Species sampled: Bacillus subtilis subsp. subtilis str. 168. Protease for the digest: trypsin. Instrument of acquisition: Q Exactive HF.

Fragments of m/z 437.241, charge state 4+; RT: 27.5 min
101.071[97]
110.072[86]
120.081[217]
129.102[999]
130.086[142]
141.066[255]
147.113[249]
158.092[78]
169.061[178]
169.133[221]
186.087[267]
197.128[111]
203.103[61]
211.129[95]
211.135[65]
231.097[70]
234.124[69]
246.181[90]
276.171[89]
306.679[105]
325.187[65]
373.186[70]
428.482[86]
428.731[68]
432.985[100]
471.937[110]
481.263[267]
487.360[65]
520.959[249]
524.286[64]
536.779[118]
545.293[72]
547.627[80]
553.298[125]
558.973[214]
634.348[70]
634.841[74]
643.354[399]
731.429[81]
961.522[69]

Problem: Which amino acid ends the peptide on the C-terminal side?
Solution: Lysine (K).

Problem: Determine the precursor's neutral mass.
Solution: 1744.935 Da. Working: subtract the proton mass 1.00728 from the m/z, then multiply by 4.

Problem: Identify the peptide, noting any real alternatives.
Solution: ANFKPVQTEEDKLVK
Assignment confidence: confident

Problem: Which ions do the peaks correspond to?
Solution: 101.07: immonium Q, 120.08: immonium F, 129.10: y1-H2O+, 130.09: y1-NH3+, 147.11: y1+, 158.09: a2+, 169.06: b2-NH3+, 169.13: int. PV-CO, 186.09: b2+, 197.13: int. PV, 203.10: int. TE-CO, 231.10: int. TE, 246.18: y2+, 276.17: int. FK, 325.19: int. PVQ, 432.99: parent-NH3++++, 471.94: y12+++, 481.26: y8++, 487.36: y4+, 520.96: y13+++, 536.78: y9-NH3++, 545.29: y9++, 558.97: y14+++, 634.35: y11-H2O++, 634.84: y11-NH3++, 643.35: y11++, 731.43: y6+, 961.52: y8+

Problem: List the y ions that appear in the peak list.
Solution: y1, y2, y4, y6, y8, y9, y11, y12, y13 and y14.

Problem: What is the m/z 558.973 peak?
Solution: You are looking at y14+++ at m/z 558.973, which corresponds to the last 14 residues (NFKPVQTEEDKLVK), charge 3+.

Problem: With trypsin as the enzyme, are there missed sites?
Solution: The peptide has 1, after K12.